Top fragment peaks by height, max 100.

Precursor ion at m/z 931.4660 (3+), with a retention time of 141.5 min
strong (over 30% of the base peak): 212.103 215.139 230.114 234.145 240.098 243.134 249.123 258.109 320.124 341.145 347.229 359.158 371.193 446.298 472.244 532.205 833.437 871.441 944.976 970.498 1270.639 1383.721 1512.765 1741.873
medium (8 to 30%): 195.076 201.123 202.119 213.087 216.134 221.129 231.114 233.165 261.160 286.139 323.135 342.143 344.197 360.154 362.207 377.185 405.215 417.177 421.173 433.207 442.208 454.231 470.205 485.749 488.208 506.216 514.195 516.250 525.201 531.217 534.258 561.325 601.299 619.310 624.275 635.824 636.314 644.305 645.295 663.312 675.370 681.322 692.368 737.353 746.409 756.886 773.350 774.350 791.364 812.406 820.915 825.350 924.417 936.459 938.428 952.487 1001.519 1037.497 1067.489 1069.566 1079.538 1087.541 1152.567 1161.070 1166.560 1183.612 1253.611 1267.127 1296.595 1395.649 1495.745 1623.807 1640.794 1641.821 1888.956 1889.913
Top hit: IEQTFGDLFTQEISNVHSANDVLSK, almost certain, 99%
PTMs: none | Elemental formula: C122H190N32O43 | Calculated mass: 2791.3665 Da | Mass error: +3.5 ppm | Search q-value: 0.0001 | Protein match: Disks large homolog 1 (dlg-1, G5ECY0) | Observed mass: 2791.376 Da | Stretches of unproven order: I1-E2, G6-D7, S24-K25
Fragment matches: y2 234.145; y3 347.229; y4 446.298; y5 561.325; y6 675.370; y7 746.409; y8 833.437; y9 970.498; y9^2 485.749; y10 1069.566; y11 1183.612; y12 1270.639; y12^2 635.824; y13 1383.721; y13^2 692.368; y14 1512.765; y14^2 756.886; y15^2 820.915; y16 1741.873; y16^2 871.441; y17 1888.956; y17^2 944.976; y18^2 1001.519; y20^2 1087.541; y21^2 1161.070; b2 243.134; b3 371.193; b4 472.244; b5 619.310; b7 791.364; b10 1152.567; y2-H2O 216.134; y9-H2O 952.487; y12-NH3 1253.611; y14-NH3 1495.745; y15-NH3 1623.807; y15-NH3^2 812.406; y17-NH3^2 936.459; y23-NH3^2 1267.127; b4-H2O 454.231; b5-H2O 601.299; b7-H2O 773.350; a2 215.139; IS internal 201.123; QT-CO internal 202.119; QT-H2O internal 212.103; TF-CO internal 221.129; QT internal 230.114; TF-H2O internal 231.114; LF-CO internal 233.165; EQ-H2O internal 240.098; TF internal 249.123; EQ internal 258.109; LF internal 261.160; GDL internal 286.139; FGD internal 320.124; EQT-H2O internal 341.145; LFT-H2O internal 344.197; EQT internal 359.158; LFT internal 362.207; QTF internal 377.185; TFGD internal 421.173; FGDL internal 433.207; b7-H2O 13C 774.350

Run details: Species listed for the study: Caenorhabditis elegans and Homo sapiens. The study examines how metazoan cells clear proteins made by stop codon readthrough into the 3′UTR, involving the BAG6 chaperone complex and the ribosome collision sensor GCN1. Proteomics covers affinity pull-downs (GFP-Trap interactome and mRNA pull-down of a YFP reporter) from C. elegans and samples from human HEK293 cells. For digestion, trypsin was used. MS/MS on Q Exactive HF, fragmentation by HCD.